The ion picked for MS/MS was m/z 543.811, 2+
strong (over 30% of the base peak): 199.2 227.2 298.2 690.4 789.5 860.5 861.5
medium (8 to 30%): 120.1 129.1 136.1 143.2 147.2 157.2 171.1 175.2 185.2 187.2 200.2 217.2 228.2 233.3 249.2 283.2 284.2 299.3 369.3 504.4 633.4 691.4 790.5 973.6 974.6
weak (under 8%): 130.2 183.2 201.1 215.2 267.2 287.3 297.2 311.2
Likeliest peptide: ILAVGETVER - 99%
Mods: none
Molecular formula: C47H83N13O16
Bond coverage: 7 of 9
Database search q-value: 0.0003
Neutral mass: 1085.607 Da
Stretches of unproven order: T7-E9
Marked peaks:
860.5 → y(8)
199.2 → a(2)
227.2 → b(2)
690.4 → y(6)
298.2 → b(3)
789.5 → y(7)
861.5 → y(8)+i
175.2 → y(1)
691.4 → y(6)+i
790.5 → y(7)+i
973.6 → y(9)
504.4 → y(4)
157.2 → y(1)-18
369.3 → a(4)
974.6 → y(9)+i
633.4 → y(5)
287.3 → y(2)-17

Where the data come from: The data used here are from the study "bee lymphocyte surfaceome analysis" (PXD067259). Sample origin: Apis mellifera. Recorded for this sample: material: hemocytes; extract: cell-surface tryptic shaving peptides. Cleavage enzyme: trypsin. MS2 spectra: HCD, acquired on Orbitrap Exploris 240. Expect fragment mass errors of up to 0.5 m/z.